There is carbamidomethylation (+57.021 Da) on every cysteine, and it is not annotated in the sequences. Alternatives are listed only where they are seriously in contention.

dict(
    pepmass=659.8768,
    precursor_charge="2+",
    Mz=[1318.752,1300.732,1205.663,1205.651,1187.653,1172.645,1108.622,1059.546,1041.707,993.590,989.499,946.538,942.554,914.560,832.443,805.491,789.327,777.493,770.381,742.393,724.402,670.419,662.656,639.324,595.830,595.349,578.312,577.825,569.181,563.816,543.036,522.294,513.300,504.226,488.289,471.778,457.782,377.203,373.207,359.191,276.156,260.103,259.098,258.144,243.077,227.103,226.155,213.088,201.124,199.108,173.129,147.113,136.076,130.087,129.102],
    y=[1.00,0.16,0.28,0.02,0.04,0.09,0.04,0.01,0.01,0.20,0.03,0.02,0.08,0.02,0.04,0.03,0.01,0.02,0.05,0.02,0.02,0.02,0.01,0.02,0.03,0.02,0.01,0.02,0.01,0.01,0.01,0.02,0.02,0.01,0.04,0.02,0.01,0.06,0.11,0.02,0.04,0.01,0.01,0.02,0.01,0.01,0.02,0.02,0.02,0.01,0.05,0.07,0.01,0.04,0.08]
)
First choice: LPDLRPLHTEK [99%]
Chemical formula: C59H99N17O17
Precursor mass error: -1.1 ppm
Explained intensity: 74%
Cleavages seen: 8 of 10
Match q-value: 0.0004
Residues the ladder does not order: L4-R5, P6-L7
Explained peaks: 129.102: y1-H2O; 130.087: y1-NH3; 147.113: y1; 258.144: y2-H2O; 276.156: y2; 359.191: y3-H2O; 377.203: y3; 471.778: b8^2; 488.289: y8-H2O^2; 513.300: b9-H2O^2; 522.294: b9^2; 577.825: b10-H2O^2; 578.312: b10-NH3^2; 595.349: b5; 724.402: y6; 777.493: a7; 805.491: b7; 914.560: a8; 942.554: b8; 993.590: y8; 1108.622: y9; 1172.645: b10; 1187.653: y10-H2O; 1205.663: y10; 1318.752: prec

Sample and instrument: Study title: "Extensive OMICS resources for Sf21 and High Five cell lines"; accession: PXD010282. Species listed for the study: Spodoptera frugiperda and Trichoplusia ni. The sample: strain: High Five; material: cells; extract: tryptic peptides, high pH reversed-phase prefractionated; method: MaxQuant Andromeda peak list, HCD FTMS. The proteins underwent trypsin digestion. Peaks come from MaxQuant's processed lists, in which most multiply charged fragments are given as 1+.